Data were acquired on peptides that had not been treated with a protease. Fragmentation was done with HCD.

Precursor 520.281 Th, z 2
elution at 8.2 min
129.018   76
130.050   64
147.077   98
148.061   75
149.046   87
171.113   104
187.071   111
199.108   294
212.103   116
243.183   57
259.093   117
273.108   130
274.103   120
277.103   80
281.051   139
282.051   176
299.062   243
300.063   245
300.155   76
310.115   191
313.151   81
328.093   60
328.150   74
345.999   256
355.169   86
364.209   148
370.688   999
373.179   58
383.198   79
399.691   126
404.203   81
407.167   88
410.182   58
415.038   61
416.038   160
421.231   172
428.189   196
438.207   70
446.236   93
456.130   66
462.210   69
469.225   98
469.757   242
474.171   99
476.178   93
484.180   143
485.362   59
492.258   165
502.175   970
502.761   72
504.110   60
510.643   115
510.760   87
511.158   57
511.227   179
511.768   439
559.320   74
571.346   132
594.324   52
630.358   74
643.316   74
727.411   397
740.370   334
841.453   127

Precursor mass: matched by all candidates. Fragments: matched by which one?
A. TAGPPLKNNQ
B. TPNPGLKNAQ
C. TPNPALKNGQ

Best fit: C
How many b and y ions match? 2 for A, 9 for B and 12 for C.

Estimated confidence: firm, 99%
Fragment matches:
y1-NH3+	130.05
y1+	147.08
a2+	171.11
y2-NH3+	187.07
b2+	199.11
b3+	313.15
y7++	364.21
y8++	421.23
y4+	446.24
y9++	469.76
p-NH3++	511.77
y5+	559.32
b6+	594.32
y6+	630.36
y7+	727.41
y8+	841.45